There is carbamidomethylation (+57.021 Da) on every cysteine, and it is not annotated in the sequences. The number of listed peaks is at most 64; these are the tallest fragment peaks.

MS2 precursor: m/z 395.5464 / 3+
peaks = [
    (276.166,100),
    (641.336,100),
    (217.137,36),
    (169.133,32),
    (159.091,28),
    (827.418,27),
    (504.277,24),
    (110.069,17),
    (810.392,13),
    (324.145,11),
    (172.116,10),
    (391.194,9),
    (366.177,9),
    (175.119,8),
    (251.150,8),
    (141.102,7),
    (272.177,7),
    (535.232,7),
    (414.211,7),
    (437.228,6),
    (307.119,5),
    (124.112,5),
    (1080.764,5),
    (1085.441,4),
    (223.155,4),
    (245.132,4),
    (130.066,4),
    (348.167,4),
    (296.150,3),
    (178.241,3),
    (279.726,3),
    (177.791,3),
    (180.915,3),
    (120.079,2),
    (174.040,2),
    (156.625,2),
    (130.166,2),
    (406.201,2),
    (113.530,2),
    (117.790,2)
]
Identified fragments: 175.12 [y1] | 276.17 [y2] | 391.19 [y3] | 504.28 [y4] | 641.34 [y5] | 827.42 [y6] | 414.21 [y6++] | 245.13 [b2] | 810.39 [y6-NH3] | 217.14 [a2] | 223.16 [HL-CO internal] | 251.15 [HL internal] | 296.15 [WH-CO internal] | 324.15 [WH internal] | 366.18 [HLD internal] | 437.23 [LWH internal] | 110.07 [imm H] | 159.09 [imm W]
Leading candidate: IMLWHLDTR (prob. 99%)
Precursor error: +0.1 ppm; Cleavages seen: 7 of 8; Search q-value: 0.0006; Order not fixed by the main ion series: I1-M2

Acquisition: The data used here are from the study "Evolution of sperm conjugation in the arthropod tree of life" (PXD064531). The digestion used trypsin. MS instrument: Orbitrap Fusion Lumos.